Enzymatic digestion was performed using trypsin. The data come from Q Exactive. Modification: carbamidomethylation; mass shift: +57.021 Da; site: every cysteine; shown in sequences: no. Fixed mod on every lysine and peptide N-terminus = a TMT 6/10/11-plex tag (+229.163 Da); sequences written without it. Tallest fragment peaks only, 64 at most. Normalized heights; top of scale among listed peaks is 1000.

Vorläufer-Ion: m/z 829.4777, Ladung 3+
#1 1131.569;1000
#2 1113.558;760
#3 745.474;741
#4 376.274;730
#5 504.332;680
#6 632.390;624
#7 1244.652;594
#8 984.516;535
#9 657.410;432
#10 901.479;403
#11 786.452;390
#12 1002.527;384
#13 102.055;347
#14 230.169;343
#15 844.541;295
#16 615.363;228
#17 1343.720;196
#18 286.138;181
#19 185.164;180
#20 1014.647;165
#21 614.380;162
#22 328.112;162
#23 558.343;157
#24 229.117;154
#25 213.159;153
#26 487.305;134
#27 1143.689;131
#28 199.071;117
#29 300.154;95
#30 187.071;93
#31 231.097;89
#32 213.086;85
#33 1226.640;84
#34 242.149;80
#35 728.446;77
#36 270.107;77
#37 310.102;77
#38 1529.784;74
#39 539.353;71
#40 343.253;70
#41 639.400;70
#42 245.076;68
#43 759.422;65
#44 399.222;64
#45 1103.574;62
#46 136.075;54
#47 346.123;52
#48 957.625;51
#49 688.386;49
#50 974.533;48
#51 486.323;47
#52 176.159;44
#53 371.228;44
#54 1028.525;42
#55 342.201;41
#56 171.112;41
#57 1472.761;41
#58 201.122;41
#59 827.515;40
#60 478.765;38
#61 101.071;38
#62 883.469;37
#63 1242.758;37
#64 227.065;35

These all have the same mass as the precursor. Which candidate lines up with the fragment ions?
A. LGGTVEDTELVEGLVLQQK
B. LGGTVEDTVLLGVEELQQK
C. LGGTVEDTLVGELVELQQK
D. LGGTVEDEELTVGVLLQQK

A = LGGTVEDTELVEGLVLQQK. Per candidate, the matched b and y ions number 20 for A, 10 for B, 11 for C and 13 for D.

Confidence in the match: confident, 99%
Interpreted peaks: 101.071 (Q immonium), 102.055 (E immonium), 171.112 (int. GL), 185.164 (int. LV-CO), 187.071 (int. EG), 201.122 (int. TV), 213.086 (int. TE-H2O), 213.159 (int. LV), 227.065 (int. ED-H2O), 229.117 (int. VE), 230.169 (whole tag), 231.097 (int. TE), 242.149 (int. LQ), 245.076 (int. ED), 286.138 (int. VEG), 300.154 (int. EGL), 328.112 (int. EDT-H2O), 342.201 (int. ELV), 343.253 (b1), 346.123 (int. EDT), 376.274 (y1), 399.222 (int. LVEG), 486.323 (y2-H2O), 487.305 (y2-NH3), 504.332 (y2), 558.343 (b4), 614.380 (y3-H2O), 615.363 (y3-NH3), 632.390 (y3), 639.400 (b5-H2O), 657.410 (b5), 728.446 (y4-NH3), 745.474 (y4), 786.452 (b6), 827.515 (y5-NH3), 844.541 (y5), 883.469 (b7-H2O), 901.479 (b7), 957.625 (y6), 974.533 (a8), 984.516 (b8-H2O), 1002.527 (b8), 1014.647 (y7), 1103.574 (a9), 1113.558 (b9-H2O), 1131.569 (b9), 1143.689 (y8), 1226.640 (b10-H2O), 1242.758 (y9), 1244.652 (b10), 1343.720 (b11), 1472.761 (b12), 1529.784 (b13)